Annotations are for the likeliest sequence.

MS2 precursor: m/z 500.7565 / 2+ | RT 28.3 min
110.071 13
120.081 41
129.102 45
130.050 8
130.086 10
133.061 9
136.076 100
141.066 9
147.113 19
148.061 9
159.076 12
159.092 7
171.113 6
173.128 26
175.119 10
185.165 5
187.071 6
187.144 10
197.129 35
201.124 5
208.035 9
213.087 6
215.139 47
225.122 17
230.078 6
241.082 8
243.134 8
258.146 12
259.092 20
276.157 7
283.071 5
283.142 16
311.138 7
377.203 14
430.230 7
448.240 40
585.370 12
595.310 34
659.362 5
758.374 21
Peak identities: y1 +K at 147.11 | y2 +E at 276.16 | y3 +T at 377.20 | y4 +A at 448.24 | y5 +F at 595.31 | y6 +Y at 758.37 | b2 +EL at 243.13 | y1-H2O at 129.10 | y1-NH3 at 130.09 | y2-H2O at 258.15 | y4-H2O at 430.23 | b2-H2O at 225.12 | a2 at 215.14 | int. YF-CO at 283.14 | int. YF at 311.14 | imm. F at 120.08 | imm. Y at 136.08
Candidates, best first: {"ELYFATEK": "99%"}
Modifications: none | Elemental formula: C47H69N9O15 | Calculated monoisotopic mass: 999.4913 Da | Share of listed intensity explained: 65% | Measured neutral mass: 999.498 Da | Order not shown by the fragments: E1-L2

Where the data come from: Peptides were produced with trypsin as the protease. The instrument was Q Exactive, and the fragmentation method was HCD.